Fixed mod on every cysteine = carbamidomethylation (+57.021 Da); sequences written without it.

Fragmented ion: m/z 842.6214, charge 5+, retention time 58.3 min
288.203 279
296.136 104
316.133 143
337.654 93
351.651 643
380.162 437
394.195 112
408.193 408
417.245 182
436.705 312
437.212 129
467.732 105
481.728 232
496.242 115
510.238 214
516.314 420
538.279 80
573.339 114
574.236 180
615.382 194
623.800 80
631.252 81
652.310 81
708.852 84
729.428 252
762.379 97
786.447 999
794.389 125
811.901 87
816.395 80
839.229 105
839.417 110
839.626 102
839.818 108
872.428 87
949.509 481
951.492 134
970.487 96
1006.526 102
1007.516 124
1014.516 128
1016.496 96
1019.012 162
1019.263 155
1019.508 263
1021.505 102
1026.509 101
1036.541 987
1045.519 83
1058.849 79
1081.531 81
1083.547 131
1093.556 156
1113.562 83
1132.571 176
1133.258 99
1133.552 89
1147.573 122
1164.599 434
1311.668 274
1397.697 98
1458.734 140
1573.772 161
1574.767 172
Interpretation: HPDSHQLFIGNLPHEVDK[Glutaryl]SELKDFFQSYGNVVELR (confidence 40%); or HPDSHQLFIGNLPHEVDKSELK[Glutaryl]DFFQSYGNVVELR (confidence 35%)
Fragment assignments for the first candidate: 288.20 (y2+) | 351.65 (b6++) | 408.19 (b7++) | 417.25 (y3+) | 481.73 (b8++) | 516.31 (y4+) | 574.24 (b5+) | 615.38 (y5+) | 623.80 (b11++) | 729.43 (y6+) | 786.45 (y7+) | 949.51 (y8+) | 1019.51 (y9-NH3+) | 1026.51 (y25+++) | 1036.54 (y9+) | 1045.52 (y26+++) | 1133.55 (b19++) | 1147.57 (y10-NH3+) | 1164.60 (y10+) | 1311.67 (y11+) | 1458.73 (y12+) | 1573.77 (y13+) | 1574.77 (y13+ 13C)

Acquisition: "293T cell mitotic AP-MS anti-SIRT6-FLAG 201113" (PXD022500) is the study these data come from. Sample organism: Homo sapiens. enzyme=trypsin. For these measurements the instrument was Q Exactive HF and fragmentation was done by HCD.